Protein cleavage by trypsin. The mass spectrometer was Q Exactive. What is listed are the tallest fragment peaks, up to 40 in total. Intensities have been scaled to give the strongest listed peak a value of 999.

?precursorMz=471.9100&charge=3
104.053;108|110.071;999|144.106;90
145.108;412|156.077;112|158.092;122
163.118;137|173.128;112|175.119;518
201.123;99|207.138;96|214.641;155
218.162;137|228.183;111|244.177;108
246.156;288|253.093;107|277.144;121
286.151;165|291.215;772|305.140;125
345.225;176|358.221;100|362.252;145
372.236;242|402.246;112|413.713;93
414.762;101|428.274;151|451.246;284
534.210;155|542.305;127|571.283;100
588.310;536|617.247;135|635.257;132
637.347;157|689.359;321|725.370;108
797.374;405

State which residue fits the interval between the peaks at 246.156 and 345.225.
The two peaks differ by 99.069; this matches valine (V), residue mass 99.068.

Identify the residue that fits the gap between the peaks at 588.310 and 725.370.
Measured gap 137.060 versus residue mass 137.059: a match to histidine (H).

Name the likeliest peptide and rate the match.
* [iTRAQ4plex]-TVQTDHN[Deamidated]AVQR 95%

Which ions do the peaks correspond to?
ion	m/z
y1	175.119
y3	402.246
y5	588.310
y6	725.370
b1	246.156
b2	345.225
b5	689.359
b6++	413.713
y1-NH3	158.092
y2-NH3	286.151
y5-NH3	571.283
a1	218.162
int(DH)	253.093
H immonium	110.071
whole tag	145.108

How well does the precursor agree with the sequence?
The mass error is -3.4 ppm, as the calculated m/z is 471.9116.